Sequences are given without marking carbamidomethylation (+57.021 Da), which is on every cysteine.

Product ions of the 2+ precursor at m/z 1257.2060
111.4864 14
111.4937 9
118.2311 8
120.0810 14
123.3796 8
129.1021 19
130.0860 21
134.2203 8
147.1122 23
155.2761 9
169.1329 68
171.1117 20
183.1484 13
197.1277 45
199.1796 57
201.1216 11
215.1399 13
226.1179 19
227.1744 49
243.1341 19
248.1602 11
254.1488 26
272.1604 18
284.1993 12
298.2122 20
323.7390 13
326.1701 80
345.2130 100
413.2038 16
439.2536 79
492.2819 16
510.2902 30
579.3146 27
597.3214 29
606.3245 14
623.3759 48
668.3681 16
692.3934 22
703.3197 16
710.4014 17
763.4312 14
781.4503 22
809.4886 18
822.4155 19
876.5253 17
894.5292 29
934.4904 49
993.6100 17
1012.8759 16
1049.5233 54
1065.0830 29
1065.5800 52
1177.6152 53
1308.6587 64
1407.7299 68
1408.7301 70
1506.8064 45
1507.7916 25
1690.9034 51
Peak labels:
mz,ion
120.0810,imm. F
129.1021,y1-18
130.0860,y1-17
147.1122,y1
169.1329,internal-PV-28
197.1277,internal-PV
199.1796,a2
201.1216,internal-LS
215.1399,internal-EL-28
227.1744,b2
243.1341,internal-EL
248.1602,y2
254.1488,internal-LAS-18
272.1604,internal-LAS
298.2122,b3
326.1701,internal-PVE
345.2130,y3
413.2038,internal-SPVE
439.2536,internal-PVEL
492.2819,y4
510.2902,internal-PVELA
606.3245,y5
623.3759,internal-PVELAL
692.3934,b7-18
710.4014,b7
781.4503,b15-18^2
876.5253,b9-18
894.5292,b9
934.4904,y8
1049.5233,y9
1065.0830,y19^2
1065.5800,y19^2 iso1
1177.6152,y10
1308.6587,y11
1407.7299,y12
1408.7301,y12 iso1
1506.8064,y13
1690.9034,y15
Top candidate: ILASPVELALVVMKDLSQNFPTK (prob. 99%)
PTMs: none; Elemental formula: C115H193N27O33S; Theoretical neutral mass: 2512.3975 Da; Error: -0.0 ppm; Cleavages seen: 17 of 22; Source protein: UDP-glucose:glycoprotein glucosyltransferase 1 (UGGT1, Q9NYU2); Observed mass: 2512.397 Da; Order not shown by the fragments: P5-E7, L16-Q18

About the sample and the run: Species: Homo sapiens. Enzymatic digestion was performed using trypsin. Fragmentation | HCD.